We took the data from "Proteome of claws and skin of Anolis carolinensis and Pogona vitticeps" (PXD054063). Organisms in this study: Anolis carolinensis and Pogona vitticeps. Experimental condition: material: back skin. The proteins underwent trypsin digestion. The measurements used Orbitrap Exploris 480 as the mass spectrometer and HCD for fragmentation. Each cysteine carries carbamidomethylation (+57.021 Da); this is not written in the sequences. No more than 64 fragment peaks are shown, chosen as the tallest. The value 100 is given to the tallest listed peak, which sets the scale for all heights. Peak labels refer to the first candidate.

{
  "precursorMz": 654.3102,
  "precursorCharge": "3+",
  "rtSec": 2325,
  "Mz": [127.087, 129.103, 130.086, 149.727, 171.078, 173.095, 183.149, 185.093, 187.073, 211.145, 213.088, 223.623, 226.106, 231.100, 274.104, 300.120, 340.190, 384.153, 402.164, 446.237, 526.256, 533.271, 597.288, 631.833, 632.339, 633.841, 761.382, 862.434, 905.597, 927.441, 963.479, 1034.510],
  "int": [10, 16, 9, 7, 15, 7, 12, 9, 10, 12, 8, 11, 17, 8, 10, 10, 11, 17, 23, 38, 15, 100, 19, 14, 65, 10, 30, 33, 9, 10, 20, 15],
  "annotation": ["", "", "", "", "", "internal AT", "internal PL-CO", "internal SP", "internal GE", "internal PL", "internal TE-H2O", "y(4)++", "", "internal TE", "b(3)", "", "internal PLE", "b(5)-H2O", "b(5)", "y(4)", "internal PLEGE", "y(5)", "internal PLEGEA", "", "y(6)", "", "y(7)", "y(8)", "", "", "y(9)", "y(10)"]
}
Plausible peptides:
1. SGEGAPLEGEATTEVSPSSR (confidence 90%)
PTMs: none | Chemical formula: C79H129N23O35 | Calculated mass: 1959.9021 Da | Bond coverage: 9 of 19 | Neutral mass: 1959.909 Da | Residues whose order the peaks leave open: S1-E3, G4-A5, P6-E10, P17-R20